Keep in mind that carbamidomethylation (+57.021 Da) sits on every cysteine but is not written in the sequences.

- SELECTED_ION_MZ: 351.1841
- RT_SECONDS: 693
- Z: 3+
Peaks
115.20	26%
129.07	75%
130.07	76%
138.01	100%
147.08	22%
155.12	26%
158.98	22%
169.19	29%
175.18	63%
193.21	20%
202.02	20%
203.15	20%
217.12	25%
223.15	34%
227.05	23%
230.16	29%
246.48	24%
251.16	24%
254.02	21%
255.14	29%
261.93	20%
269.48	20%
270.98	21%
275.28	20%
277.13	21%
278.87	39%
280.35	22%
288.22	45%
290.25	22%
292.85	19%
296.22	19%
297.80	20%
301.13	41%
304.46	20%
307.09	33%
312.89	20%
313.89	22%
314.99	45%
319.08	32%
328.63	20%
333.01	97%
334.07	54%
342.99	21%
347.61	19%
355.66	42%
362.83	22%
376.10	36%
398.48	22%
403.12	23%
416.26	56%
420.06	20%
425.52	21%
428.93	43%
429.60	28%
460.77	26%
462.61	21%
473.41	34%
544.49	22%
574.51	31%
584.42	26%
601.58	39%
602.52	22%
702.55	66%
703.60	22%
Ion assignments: 147.08: y1, 175.18: a2, 301.13: y5(2+), 319.08: b6(2+), 416.26: y3, 425.52: y7(2+), 460.77: y8(2+), 544.49: y4, 601.58: y5, 702.55: y6, 703.60: y6 iso1
Top candidate: MAM(+15.99)TGQIRK (confidence 0.98)
PTMs: oxidation on M3
Error: -0.9 ppm
Intensity explained: 20%
Bonds covered: 7 of 8
From protein: Fructose-1,6-bisphosphate aldolase (fba, A0A1S1NYK5)
Position in protein: 282-290
Species: Methylorubrum extorquens
Neutral mass: 1050.530 Da
Residues the ladder does not order: I7-R8

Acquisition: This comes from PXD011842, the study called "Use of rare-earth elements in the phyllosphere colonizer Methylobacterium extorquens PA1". Derived from Methylorubrum extorquens PA1. Experimental condition: strain: PA1; material: bacterial cells. Proteins were proteolysed with trypsin. Acquisition: HCD on Orbitrap Fusion. Fragment m/z values are accurate only to about 0.5.